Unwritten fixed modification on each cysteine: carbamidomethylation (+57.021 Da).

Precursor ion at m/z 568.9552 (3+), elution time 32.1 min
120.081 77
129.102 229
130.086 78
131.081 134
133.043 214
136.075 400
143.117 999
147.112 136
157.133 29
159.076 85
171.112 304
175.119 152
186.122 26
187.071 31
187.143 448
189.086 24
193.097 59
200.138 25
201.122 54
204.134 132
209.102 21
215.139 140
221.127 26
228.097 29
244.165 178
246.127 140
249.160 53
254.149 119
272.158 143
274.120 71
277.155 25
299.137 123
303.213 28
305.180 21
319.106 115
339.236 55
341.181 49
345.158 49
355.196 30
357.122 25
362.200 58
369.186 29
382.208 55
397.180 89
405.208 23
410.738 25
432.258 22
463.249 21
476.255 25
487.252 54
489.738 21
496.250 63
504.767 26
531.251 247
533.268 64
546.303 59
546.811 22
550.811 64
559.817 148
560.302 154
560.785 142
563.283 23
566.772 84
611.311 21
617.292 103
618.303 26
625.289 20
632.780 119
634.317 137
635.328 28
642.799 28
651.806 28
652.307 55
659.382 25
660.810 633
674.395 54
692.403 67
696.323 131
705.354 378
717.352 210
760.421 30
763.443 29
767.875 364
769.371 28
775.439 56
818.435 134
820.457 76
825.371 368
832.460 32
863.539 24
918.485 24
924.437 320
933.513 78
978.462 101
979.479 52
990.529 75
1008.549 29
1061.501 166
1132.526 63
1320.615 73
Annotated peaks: 175.119 y1, 405.208 y3, 533.268 y4, 696.323 y5, 825.371 y6, 924.437 y7, 1061.501 y8, 531.251 y8^2, 1132.526 y9, 566.772 y9^2, 617.292 y10^2, 1320.615 y11, 660.810 y11^2, 717.352 y12^2, 767.875 y13^2, 171.112 b2, 272.158 b3, 651.806 y11-H2O^2, 254.149 b3-H2O, 382.208 b8-H2O^2, 143.117 a2, 244.165 a3, 563.283 precursor-NH3^3, 187.143 int(IT-CO), 189.086 int(ST), 201.122 int(IS), 209.102 int(AH), 215.139 int(IT), 397.180 int(STAH), 136.075 Y immonium
First choice: GITISTAHVEYQTER [99%]
Formula: C73H117N21O26; Calculated monoisotopic mass: 1703.8479 Da; Error: -2.4 ppm; Backbone bonds with an ion: 12 of 14; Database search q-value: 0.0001

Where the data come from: The sample was digested using trypsin.